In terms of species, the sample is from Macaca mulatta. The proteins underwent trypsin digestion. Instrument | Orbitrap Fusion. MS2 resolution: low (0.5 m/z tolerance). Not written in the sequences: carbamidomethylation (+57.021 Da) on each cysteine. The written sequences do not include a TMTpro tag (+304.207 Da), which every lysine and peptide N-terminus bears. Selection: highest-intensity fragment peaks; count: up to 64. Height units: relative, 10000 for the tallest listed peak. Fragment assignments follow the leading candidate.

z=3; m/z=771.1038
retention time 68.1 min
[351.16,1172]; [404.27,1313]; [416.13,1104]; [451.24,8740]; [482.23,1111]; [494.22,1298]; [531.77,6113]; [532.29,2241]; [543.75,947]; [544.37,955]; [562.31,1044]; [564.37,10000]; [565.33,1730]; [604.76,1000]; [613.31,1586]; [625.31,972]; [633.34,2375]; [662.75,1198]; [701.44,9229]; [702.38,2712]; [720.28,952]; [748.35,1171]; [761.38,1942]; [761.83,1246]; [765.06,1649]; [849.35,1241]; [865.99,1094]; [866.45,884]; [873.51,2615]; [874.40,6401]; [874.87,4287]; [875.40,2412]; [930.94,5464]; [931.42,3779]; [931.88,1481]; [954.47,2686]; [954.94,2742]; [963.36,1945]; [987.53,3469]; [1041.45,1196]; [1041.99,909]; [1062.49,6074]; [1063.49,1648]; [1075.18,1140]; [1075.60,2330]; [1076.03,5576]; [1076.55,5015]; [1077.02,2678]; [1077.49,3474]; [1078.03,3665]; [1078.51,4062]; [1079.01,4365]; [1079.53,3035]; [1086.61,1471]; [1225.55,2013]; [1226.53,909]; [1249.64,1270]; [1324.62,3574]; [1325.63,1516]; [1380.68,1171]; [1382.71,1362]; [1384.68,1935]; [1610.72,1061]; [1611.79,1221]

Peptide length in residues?
Residues: 16.

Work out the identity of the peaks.
y1 = 451.24 | y2 = 564.37 | y3 = 701.44 | y3++ = 351.16 | y5 = 873.51 | y6 = 987.53 | y6++ = 494.22 | y7 = 1086.61 | y7++ = 543.75 | y8 = 1249.64 | y8++ = 625.31 | y15++ = 954.94 | b1 = 404.27 | b3 = 562.31 | b4 = 633.34 | b6 = 849.35 | b7 = 963.36 | b8 = 1062.49 | b8++ = 531.77 | b9 = 1225.55 | b9++ = 613.31 | b10 = 1324.62 | b10++ = 662.75 | b13 = 1610.72 | b14++ = 874.40 | b15++ = 930.94 | b12-H2O++ = 761.38 | b5 or b11++ = 720.28 | parent-H2O+++ = 765.06 | y2 isotope = 565.33 | b8 isotope = 1063.49 | b9 isotope = 1226.53 | b10 isotope = 1325.63 | b13 isotope = 1611.79

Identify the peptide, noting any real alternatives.
VGTASENVYVNTAHLK
P(correct): 0.99